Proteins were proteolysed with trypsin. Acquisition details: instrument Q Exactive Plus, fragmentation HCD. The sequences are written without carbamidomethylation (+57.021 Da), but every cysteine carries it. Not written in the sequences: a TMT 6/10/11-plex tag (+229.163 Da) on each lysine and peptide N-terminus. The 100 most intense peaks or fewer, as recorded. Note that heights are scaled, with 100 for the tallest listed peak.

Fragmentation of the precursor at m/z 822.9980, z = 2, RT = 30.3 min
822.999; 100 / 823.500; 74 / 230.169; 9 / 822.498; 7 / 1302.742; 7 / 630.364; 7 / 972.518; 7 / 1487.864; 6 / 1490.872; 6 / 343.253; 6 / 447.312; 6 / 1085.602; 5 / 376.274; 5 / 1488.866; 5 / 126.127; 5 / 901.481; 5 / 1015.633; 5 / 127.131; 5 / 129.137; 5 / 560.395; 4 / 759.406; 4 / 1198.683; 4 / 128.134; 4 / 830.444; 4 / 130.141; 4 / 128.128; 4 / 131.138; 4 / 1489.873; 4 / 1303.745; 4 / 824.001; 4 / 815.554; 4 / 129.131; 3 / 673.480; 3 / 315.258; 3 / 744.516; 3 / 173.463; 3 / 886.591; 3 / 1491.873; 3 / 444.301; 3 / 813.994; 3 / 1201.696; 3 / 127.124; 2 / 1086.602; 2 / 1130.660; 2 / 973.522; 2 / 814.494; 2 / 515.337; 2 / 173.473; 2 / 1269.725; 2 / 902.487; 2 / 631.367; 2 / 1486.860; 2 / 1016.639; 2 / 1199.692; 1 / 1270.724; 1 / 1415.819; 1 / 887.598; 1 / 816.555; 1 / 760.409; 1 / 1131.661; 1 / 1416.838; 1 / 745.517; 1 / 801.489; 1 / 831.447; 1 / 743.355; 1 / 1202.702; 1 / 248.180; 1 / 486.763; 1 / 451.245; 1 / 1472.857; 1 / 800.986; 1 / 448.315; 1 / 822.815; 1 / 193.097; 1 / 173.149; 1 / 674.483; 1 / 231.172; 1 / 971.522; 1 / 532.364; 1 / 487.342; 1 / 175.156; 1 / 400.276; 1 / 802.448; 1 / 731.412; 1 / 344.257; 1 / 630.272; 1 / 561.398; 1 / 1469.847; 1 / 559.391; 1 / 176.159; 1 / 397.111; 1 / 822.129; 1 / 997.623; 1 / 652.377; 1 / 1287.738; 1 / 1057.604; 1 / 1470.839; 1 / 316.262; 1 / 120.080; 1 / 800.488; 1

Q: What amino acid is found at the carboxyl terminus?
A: Lysine, written K.

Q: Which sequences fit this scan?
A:
1. ITADEAAALLAK 99%

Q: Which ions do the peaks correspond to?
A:
ion	m/z
reporter ion	126.127
reporter ion	127.124
reporter ion	127.131
reporter ion	128.128
reporter ion	128.134
reporter ion	129.131
reporter ion	129.137
reporter ion	130.141
reporter ion	131.138
intact tag	230.169
intact tag isotope	231.172
a1	315.258
a1 isotope	316.262
b1	343.253
b1 isotope	344.257
y1	376.274
b2	444.301
y2	447.312
y2 isotope	448.315
a3	487.342
b3	515.337
y3	560.395
y3 isotope	561.398
b4	630.364
b4 isotope	631.367
y4	673.480
y4 isotope	674.483
a5	731.412
y5	744.516
y5 isotope	745.517
b5	759.406
b5 isotope	760.409
a6	802.448
prec-H2O(2+)	813.994
prec-H2O(2+) isotope	814.494
y6	815.554
y6 isotope	816.555
prec(2+)	822.999
prec(2+) isotope	823.500
prec(2+) 2nd isotope	824.001
b6	830.444
b6 isotope	831.447
y7	886.591
y7 isotope	887.598
b7	901.481
b7 isotope	902.487
b8	972.518
b8 isotope	973.522
y8-H2O	997.623
y8	1015.633
y8 isotope	1016.639
a9	1057.604
b9	1085.602
b9 isotope	1086.602
y9	1130.660
y9 isotope	1131.661
b10	1198.683
b10 isotope	1199.692
y10	1201.696
y10 isotope	1202.702
b11	1269.725
b11 isotope	1270.724
y11	1302.742
y11 isotope	1303.745